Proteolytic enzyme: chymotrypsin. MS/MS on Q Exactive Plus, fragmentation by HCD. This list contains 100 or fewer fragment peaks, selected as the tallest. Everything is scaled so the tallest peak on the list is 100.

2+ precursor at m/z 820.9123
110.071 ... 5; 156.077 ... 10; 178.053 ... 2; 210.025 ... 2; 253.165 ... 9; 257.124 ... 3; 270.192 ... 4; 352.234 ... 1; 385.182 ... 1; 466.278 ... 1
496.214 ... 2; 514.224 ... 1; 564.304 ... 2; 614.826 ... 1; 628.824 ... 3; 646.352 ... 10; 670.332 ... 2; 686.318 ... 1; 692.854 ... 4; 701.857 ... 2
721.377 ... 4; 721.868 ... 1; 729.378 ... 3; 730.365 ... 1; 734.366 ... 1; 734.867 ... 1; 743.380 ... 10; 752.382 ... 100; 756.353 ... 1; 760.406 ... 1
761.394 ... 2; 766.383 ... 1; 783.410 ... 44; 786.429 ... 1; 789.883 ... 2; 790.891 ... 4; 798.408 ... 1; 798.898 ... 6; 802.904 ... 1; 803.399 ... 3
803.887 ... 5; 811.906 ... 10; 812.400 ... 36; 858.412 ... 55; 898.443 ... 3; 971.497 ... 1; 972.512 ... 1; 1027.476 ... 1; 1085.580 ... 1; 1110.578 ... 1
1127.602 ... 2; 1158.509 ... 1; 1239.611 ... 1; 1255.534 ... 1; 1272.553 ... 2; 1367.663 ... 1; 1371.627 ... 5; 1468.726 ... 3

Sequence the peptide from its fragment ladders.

The precursor, m/z 820.9123 with charge state 2+, has neutral mass 1639.810 Da.

y ions read from the C-terminal end; the starting point is water plus a proton (19.018):
y1 156.077: +137.059 = H
y2 257.124: +101.047 = T
y3 385.182: +128.058 = Q
y4 514.224: +129.042 = E
y5 670.332: +156.108 = R
y6 783.410: +113.078 = L/I
y7 898.443: +115.033 = D
y8 1027.476: +129.033 = E
y9 1158.509: +131.033 = M
y10 1272.553: +114.044 = N
y11 1371.627: +99.074 = V
From the last y ion to the whole peptide (MH+): 269.19 = possibly L/I + R

Reading the b ions from the N-terminus, with a proton (1.007) as the start:
b2 270.192: +269.185 = possibly L/I + R
b? 743.380: +473.188 = unidentified residues
b? 858.412: +115.032 = D
b? 971.497: +113.085 = L/I
b? 1127.602: +156.105 = R

Together the steps give {269.185}VNMEDLREQTH, with each open stretch written as its mass. L stands for leucine or isoleucine, which have the same mass.

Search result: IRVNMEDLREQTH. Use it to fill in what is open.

IR accounts for the 269.185 gap (calc. 269.185).
The whole peptide comes to 1639.810 Da, against 1639.810 measured.

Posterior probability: 99%
Interpreted peaks:
858.412  b7+
783.410  y6+
812.400  p-NH3++
743.380  b6+
156.077  y1+
811.906  p-H2O++
253.165  b2-NH3+
110.071  imm(H)
1371.627  y11+
270.192  b2+
692.854  b11++
257.124  y2+
628.824  b10++
898.443  y7+
1468.726  b12-NH3+
1272.553  y10+
564.304  b9++
670.332  y5+
496.214  y4-H2O+
1127.602  b9+
1367.663  b11-NH3+
766.383  y6-NH3+
514.224  y4+
971.497  b8+
734.867  b12-NH3++
734.366  b12-H2O++
1239.611  b10-NH3+
686.318  y11++
1255.534  y10-NH3+
385.182  y3+
1027.476  y8+
1158.509  y9+
466.278  b4-NH3+
352.234  b3-NH3+
1110.578  b9-NH3+